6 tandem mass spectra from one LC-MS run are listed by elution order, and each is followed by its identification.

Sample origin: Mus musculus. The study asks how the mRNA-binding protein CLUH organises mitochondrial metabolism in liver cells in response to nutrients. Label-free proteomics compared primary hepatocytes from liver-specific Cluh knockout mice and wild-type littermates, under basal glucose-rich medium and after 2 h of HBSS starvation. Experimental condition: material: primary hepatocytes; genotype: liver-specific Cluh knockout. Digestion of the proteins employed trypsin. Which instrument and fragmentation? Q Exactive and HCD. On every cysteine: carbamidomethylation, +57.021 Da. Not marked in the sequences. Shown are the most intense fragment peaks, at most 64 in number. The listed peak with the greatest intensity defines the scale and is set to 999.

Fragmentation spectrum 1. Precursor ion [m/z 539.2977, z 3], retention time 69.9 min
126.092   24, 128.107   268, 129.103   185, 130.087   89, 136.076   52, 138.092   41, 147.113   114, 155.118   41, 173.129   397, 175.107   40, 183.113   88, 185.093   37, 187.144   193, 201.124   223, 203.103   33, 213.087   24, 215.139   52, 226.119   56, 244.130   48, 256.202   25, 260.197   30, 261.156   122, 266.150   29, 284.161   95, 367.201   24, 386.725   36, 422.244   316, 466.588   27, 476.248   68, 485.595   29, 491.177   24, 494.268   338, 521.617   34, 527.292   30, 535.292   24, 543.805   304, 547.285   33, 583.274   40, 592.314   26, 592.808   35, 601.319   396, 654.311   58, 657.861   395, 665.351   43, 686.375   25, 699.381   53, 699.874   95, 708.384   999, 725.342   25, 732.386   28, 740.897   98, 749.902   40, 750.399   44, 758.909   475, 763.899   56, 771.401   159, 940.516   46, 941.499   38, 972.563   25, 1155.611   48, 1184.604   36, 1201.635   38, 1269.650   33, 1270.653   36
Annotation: y1 147.11, y2 261.16, y4 476.25, y5 547.29, y9 972.56, y10++ 543.81, y11 1201.64, y11++ 601.32, y12++ 657.86, y13++ 708.38, y14++ 758.91, b2 201.12, y1-H2O 129.10, y1-NH3 130.09, y2-NH3 244.13, y10-NH3++ 535.29, y11-NH3 1184.60, y11-H2O++ 592.31, y11-NH3++ 592.81, y13-H2O++ 699.38, y13-NH3++ 699.87, y14-H2O++ 749.90, y14-NH3++ 750.40, b2-H2O 183.11, b3-H2O 284.16, a2 173.13, internal TT-CO 175.11, internal TT-H2O 185.09, internal TL-CO 187.14, internal TT 203.10, internal TL 215.14
Best hit: VTTLDNGLRVASQNK (99%)
PTMs: none

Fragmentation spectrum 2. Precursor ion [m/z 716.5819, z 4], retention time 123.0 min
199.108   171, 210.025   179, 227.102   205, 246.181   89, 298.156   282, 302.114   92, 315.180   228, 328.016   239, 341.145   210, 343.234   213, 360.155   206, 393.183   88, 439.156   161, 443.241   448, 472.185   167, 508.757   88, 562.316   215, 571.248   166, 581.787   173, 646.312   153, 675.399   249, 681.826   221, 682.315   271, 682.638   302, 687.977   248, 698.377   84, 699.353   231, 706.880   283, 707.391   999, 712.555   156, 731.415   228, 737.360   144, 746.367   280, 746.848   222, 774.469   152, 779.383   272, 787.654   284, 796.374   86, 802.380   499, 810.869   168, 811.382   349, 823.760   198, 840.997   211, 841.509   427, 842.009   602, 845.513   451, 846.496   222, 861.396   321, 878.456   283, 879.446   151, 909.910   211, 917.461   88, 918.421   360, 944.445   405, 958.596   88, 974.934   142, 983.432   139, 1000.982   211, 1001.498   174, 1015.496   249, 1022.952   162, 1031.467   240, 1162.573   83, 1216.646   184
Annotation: y2 246.18, y7 779.38, y8 878.46, y9 1015.50, y10 1162.57, y10++ 581.79, y11++ 646.31, y12++ 681.83, y14++ 810.87, y15++ 861.40, y16++ 918.42, y18++ 1031.47, y18+++ 687.98, b2 315.18, b3 443.24, b6 802.38, y13-H2O++ 737.36, y16-NH3++ 909.91, y18-NH3++ 1022.95, b2-NH3 298.16, b6-NH3++ 393.18, internal PEN 341.15, internal PFD 360.16
Best hit: WKQPFDPENTEEAEFHVDESTTVK (99%)
PTMs: none

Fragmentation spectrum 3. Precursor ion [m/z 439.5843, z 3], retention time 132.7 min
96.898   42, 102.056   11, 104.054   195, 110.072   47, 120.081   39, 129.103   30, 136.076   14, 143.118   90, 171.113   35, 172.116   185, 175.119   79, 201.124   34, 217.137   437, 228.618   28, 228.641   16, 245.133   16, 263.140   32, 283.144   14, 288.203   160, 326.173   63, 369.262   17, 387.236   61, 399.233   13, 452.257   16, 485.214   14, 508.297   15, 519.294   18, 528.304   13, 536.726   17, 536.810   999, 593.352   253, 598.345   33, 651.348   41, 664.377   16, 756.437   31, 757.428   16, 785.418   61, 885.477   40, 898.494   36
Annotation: y1 175.12, y2 288.20, y6++ 387.24, y8++ 508.30, y9++ 536.81, y10++ 593.35, b2 245.13, y3-H2O 399.23, y6-NH3 756.44, y7-NH3 885.48, a2 217.14, internal IG-CO 143.12, internal IG 171.11, internal SL 201.12, imm(E) 102.06, imm(M) 104.05
Best hit: MIGLESLRELR (99%)
PTMs: none

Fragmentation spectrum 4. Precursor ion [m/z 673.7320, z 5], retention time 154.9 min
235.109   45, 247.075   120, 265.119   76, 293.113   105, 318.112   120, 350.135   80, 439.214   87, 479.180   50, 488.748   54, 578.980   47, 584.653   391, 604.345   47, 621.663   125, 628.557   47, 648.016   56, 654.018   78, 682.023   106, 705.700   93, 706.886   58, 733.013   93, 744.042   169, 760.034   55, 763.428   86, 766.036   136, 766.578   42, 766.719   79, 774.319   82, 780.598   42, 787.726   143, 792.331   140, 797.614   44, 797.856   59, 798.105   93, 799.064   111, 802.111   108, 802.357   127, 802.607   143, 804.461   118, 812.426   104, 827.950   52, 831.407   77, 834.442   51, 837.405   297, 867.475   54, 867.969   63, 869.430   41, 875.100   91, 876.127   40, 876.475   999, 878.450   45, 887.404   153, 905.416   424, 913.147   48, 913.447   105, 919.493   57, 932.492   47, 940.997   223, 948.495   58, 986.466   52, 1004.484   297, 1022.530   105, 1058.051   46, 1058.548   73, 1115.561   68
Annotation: y5 604.35, y7 804.46, y8 919.49, y12++ 706.89, y13++ 763.43, y14++ 827.95, y15++ 876.48, y15+++ 584.65, y16++ 941.00, y17++ 1022.53, y17+++ 682.02, y18++ 1058.05, y18+++ 705.70, y19++ 1115.56, y19+++ 744.04, y20+++ 787.73, b7 792.33, b8 905.42, b9 1004.48, y15-H2O++ 867.48, y15-NH3++ 867.97, y16-NH3++ 932.49, b7-H2O 774.32, b8-H2O 887.40, b9-H2O 986.47, internal AY 235.11, internal MD 247.08, internal YE-CO 265.12, internal YE 293.11, internal MDA 318.11, internal DAY 350.14, internal DAYE 479.18, y18++ 13C 1058.55
Best hit: FFDHSGTLVMDAYEPEISRLHDSLATERK (99%)
PTMs: none

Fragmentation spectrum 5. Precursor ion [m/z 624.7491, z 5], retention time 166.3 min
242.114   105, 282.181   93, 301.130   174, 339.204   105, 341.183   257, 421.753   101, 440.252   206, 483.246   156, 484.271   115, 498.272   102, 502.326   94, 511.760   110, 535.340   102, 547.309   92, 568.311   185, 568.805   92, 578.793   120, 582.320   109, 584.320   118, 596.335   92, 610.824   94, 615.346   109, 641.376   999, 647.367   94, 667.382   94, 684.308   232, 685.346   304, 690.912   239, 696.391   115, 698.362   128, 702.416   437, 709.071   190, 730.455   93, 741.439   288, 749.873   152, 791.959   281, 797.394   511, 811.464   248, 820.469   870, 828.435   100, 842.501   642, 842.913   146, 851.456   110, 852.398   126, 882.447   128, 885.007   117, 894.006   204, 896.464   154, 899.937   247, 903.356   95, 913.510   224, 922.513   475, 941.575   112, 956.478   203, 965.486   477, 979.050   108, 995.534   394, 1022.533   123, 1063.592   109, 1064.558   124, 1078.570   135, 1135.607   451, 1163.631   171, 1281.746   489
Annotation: y4 502.33, y7 842.50, y7++ 421.75, y8 941.58, y9++ 535.34, y11 1281.75, y11++ 641.38, y12++ 690.91, y13++ 741.44, y14++ 791.96, y15++ 820.47, y15+++ 547.31, y16++ 894.01, y16+++ 596.34, y17++ 922.51, y17+++ 615.35, y18++ 979.05, y20+++ 709.07, b8 882.45, b9 995.53, b9++ 498.27, b11 1163.63, b11++ 582.32, y15-H2O++ 811.46, y16-H2O++ 885.01, y17-H2O++ 913.51, internal IPA 282.18, internal PALG 339.20, internal PDK 341.18, internal VPDK 440.25, internal PKDELI 696.39
Best hit: VVLNDGHFIPALGFGTTVPDKVPKDELIK (99%)
PTMs: none

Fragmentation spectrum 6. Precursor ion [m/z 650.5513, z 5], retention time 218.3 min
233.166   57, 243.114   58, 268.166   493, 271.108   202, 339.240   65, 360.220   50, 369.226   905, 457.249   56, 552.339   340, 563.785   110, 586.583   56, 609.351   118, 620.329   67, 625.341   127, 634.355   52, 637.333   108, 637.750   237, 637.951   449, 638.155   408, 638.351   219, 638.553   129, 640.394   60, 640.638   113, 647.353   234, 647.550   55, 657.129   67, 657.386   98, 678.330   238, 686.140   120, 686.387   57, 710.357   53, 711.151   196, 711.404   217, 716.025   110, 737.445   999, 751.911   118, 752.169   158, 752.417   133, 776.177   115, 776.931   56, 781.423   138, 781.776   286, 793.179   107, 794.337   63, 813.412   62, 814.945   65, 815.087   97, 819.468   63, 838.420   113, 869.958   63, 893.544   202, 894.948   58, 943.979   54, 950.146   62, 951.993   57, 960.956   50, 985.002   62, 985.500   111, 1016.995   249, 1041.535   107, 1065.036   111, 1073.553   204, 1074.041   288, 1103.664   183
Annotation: y5 640.39, y6 737.45, y6++ 369.23, y8 893.54, y10 1103.66, y10++ 552.34, b7 794.34, b16+++ 640.64, b17++ 1017.00, b17+++ 678.33, b18++ 1073.55, b18+++ 716.03, y6-H2O++ 360.22, y7-NH3 819.47, b18-NH3++ 1065.04, p-CH4SO^5 637.75, internal PIG 268.17, p-CH4SO^5 13C 637.95, p-CH4SO^5 13C2 638.16, p-CH4SO^5 13C3 638.35
Best hit: M(+15.99)PYTDAVIHEIQRFSDLIPIGVPHRVTK (90%)
PTMs: oxidation on M1